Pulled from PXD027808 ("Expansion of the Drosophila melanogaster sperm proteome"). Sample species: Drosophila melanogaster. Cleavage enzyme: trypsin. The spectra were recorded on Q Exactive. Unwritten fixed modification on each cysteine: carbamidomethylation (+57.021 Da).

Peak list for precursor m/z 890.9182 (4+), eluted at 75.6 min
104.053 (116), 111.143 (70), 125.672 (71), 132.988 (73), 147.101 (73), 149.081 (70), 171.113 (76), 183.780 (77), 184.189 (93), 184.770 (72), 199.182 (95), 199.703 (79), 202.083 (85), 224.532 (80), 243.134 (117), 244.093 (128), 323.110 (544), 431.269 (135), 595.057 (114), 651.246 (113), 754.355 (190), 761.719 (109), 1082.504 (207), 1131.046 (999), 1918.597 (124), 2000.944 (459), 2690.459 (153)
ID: VAQDPTEVTNMNPYSFYDELQDKSELDKQR
Probability: 0.60
Lower-ranked matches: anything else (0.40)
Observed mass: 3559.644 Da
Interpreted peaks: 1131.046 = y(18)^2, 2000.944 = y(16), 1082.504 = y(17)^2, 754.355 = y(18)^3, 431.269 = y(3), 244.093 = int. QD, 243.134 = int. EL, 104.053 = imm M, 171.113 = b(2)